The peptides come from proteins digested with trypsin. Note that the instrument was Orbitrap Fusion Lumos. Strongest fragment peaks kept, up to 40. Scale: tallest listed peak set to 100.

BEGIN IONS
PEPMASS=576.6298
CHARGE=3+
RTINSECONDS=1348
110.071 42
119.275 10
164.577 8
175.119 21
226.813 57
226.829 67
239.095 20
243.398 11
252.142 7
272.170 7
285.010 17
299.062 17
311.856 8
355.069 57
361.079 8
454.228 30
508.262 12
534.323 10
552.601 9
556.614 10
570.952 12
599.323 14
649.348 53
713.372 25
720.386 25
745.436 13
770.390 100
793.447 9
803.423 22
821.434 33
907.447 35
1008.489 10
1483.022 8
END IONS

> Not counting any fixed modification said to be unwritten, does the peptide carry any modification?
Yes, report a TMTpro tag on the N-terminus.

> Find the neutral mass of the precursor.
Evaluating 3 × (m/z − 1.00728) gives 1726.868 Da.

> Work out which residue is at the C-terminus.
It is arginine (R).

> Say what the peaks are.
175.119 → y1
599.323 → y5
713.372 → y6
770.390 → y7
907.447 → y8
454.228 → y8^2
1008.489 → y9
534.323 → b2
649.348 → b3
720.386 → b4
821.434 → b5
508.262 → b7^2
803.423 → b5-18
570.952 → prec-17^3
110.071 → immonium H

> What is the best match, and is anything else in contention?
(+304.21)-TQDATHGNSLSHR
P(correct): 99%